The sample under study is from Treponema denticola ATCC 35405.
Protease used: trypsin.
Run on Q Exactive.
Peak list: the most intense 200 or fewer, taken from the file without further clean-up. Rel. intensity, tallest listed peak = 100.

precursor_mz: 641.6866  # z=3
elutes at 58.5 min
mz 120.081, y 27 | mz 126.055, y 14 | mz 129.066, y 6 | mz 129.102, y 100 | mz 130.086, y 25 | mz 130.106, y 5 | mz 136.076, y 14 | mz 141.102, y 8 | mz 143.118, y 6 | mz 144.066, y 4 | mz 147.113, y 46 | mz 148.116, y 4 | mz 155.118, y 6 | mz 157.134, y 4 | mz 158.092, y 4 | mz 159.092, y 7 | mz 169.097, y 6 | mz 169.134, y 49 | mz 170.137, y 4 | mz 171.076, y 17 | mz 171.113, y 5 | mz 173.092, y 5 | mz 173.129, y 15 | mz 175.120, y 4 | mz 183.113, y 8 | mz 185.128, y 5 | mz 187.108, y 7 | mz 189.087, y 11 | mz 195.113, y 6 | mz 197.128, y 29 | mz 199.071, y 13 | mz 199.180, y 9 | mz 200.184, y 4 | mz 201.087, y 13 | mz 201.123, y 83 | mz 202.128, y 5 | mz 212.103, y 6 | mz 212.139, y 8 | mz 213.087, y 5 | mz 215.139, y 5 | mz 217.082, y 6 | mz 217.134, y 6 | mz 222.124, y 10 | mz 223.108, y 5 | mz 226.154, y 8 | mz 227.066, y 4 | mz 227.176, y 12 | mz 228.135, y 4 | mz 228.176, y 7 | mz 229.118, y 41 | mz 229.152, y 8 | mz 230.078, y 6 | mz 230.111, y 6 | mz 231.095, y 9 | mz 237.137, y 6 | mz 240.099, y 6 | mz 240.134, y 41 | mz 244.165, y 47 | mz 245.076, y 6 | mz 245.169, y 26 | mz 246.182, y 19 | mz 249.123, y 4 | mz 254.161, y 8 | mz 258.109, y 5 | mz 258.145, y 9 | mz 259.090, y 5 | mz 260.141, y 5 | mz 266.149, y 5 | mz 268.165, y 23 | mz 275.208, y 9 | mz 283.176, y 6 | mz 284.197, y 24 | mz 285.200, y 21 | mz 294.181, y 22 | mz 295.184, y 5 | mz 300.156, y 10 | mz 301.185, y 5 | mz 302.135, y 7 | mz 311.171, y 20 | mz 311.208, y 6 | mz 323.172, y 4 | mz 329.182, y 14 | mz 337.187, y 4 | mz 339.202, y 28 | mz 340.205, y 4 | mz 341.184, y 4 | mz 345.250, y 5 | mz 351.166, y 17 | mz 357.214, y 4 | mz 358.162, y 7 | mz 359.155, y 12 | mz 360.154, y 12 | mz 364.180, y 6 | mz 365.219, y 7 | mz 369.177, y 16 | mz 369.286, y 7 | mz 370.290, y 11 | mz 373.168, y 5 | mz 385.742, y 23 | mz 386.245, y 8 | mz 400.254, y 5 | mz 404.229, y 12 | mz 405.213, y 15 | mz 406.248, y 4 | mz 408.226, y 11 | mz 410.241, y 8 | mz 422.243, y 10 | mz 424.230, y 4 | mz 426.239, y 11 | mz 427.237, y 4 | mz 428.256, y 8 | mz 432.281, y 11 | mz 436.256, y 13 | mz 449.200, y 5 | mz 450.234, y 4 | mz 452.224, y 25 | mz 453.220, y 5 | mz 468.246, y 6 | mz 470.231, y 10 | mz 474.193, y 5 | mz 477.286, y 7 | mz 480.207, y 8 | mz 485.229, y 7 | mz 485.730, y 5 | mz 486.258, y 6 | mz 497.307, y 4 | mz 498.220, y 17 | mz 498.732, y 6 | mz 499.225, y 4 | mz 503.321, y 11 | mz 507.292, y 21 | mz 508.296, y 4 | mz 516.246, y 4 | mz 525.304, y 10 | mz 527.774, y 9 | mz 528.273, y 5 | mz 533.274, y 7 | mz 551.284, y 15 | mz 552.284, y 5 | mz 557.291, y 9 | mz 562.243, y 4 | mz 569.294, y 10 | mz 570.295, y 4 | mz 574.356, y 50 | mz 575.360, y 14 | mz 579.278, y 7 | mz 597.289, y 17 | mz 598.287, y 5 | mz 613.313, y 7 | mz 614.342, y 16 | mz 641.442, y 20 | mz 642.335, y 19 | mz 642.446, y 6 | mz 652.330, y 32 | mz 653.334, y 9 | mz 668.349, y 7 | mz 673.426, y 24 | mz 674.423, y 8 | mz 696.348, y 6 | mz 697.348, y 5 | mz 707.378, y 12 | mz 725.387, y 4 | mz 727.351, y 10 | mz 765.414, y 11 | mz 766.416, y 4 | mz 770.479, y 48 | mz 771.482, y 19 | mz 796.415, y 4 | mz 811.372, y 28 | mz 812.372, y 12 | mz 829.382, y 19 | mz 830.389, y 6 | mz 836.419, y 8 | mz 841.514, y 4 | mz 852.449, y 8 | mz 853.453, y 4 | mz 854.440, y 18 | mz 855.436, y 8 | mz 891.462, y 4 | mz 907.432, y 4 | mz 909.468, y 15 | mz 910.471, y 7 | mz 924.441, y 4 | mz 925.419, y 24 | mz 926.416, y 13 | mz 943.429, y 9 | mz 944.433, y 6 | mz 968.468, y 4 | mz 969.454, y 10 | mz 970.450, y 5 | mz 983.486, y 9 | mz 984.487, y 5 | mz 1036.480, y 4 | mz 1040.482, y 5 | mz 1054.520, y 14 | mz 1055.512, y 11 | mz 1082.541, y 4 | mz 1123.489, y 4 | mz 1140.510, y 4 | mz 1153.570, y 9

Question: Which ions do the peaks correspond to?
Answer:
- 147.113: y1 +K
- 246.182: y2 +V
- 345.250: y3 +V
- 173.129: y3^2
- 432.281: y4 +S
- 503.321: y5 +A
- 574.356: y6 +A
- 673.426: y7 +V
- 770.479: y8 +P
- 385.742: y8^2
- 841.514: y9 +A
- 240.134: b2 +(-17.03)-QK
- 369.177: b3 +E
- 498.220: b4 +E
- 597.289: b5 +V
- 725.387: b6 +K
- 969.454: b8 +ED
- 485.229: b8^2
- 1082.541: b9 +L
- 1153.570: b10 +A
- 129.102: y1-18
- 130.086: y1-17
- 229.152: y2-17
- 222.124: b2-18
- 223.108: b2-17
- 351.166: b3-18
- 480.207: b4-18
- 579.278: b5-18
- 707.378: b6-18
- 836.419: b7-18
- 212.139: a2
- 341.184: a3
- 569.294: a5
- 258.145: internal ASV
- 268.165: internal APV
- 300.156: internal DLA
- 329.182: internal VAAS
- 339.202: internal APVA
- 357.214: internal EVK
- 358.162: internal EEV
- 486.258: internal KEEV
- 525.304: internal PVAASV
- 130.106: y1-18 iso1
- 148.116: y1 iso1
- 340.205: internal APVA iso1
- 386.245: y8^2 iso1
- 485.730: b8^2 iso1
- 499.225: b4 iso1
- 570.295: a5 iso1
- 575.360: y6 iso1
- 598.287: b5 iso1
- 771.482: y8 iso1
- 970.450: b8 iso1

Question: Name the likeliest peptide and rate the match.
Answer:
1. (-17.03)-QKEEVKEDLAPVAASVVK | 99%
Likely interfering peptide: ESPRPFDNAGSLTEQFK/3 at m/z 641.65, with b2 217.082, y2 294.181, y3 422.243, y4 551.284, y5 652.330, y6 765.414, b7 829.382, y7 852.449, y8 909.468, b8 943.429